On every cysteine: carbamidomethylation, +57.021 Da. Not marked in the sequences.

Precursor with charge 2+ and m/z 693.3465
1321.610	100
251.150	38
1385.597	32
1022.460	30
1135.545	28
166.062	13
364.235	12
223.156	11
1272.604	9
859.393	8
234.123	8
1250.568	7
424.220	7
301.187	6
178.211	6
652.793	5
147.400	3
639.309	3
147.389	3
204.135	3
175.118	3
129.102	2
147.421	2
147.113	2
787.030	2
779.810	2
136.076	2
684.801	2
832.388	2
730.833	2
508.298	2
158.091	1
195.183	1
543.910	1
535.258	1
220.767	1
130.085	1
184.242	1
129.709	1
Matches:
1) IHIYGYSQGYGK (99%)
Formula: C65H92N16O18; Monoisotopic mass: 1384.6776 Da; Matched intensity: 43%; Bonds covered: 8 of 11; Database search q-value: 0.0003; Order taken from the database: G5-Y6, S7-Q8, G9-Y10
Fragment assignments: 129.102 -> y1-H2O | 130.085 -> y1-NH3 | 136.076 -> imm. Y | 147.113 -> y1 | 204.135 -> y2 | 223.156 -> a2 | 251.150 -> b2 | 364.235 -> b3 | 424.220 -> y4 | 639.309 -> y6 | 859.393 -> y8 | 1022.460 -> y9 | 1135.545 -> y10 | 1272.604 -> y11

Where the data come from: The study's record names Spodoptera frugiperda and Trichoplusia ni. The sample: strain: High Five; material: cells; extract: tryptic peptides, high pH reversed-phase prefractionated; method: MaxQuant Andromeda peak list, HCD FTMS. Digestion was done with trypsin. Fragment peaks have been charge-reduced to 1+ wherever their charge could be determined.